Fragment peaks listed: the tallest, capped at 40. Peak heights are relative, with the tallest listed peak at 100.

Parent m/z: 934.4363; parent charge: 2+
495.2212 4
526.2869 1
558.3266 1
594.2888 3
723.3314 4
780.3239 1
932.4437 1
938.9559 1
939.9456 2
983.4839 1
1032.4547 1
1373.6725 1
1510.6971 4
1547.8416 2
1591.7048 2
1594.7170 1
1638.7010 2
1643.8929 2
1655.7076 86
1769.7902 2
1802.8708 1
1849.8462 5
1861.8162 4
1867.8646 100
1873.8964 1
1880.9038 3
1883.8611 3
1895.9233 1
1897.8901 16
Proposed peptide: VLPSEEDDFLEVNSM[Oxidation]K
Chance of being right: 90%
Mods: oxidation on M15
Chemical formula: C80H126N18O31S
Precursor error: +1.3 ppm
Matched intensity: 78%
Cleavages seen: 7 of 15
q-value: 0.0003
Source protein: Microtubule cross-linking factor 2 (Mtcl2, E1U8D0)
Species: Mus musculus
Measured neutral mass: 1866.858 Da
Stretches of unproven order: V1-L2, P3-E5, E6-D8, N13-K16
Fragment assignments:
495.2212  y4
594.2888  y5
723.3314  y6
983.4839  y8
1655.7076  y14
526.2869  b5
1032.4547  b9
1591.7048  y14-CH4SO
1867.8646  precursor

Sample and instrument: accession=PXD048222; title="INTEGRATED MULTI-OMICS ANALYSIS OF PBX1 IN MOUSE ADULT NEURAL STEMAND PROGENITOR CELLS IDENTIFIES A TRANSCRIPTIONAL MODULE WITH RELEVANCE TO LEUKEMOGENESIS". The sample originates from Mus musculus. The proteins had been digested by trypsin. The mass spectrometer was timsTOF Pro 2. Fragments with a clear isotope pattern were recalculated as singly charged ions.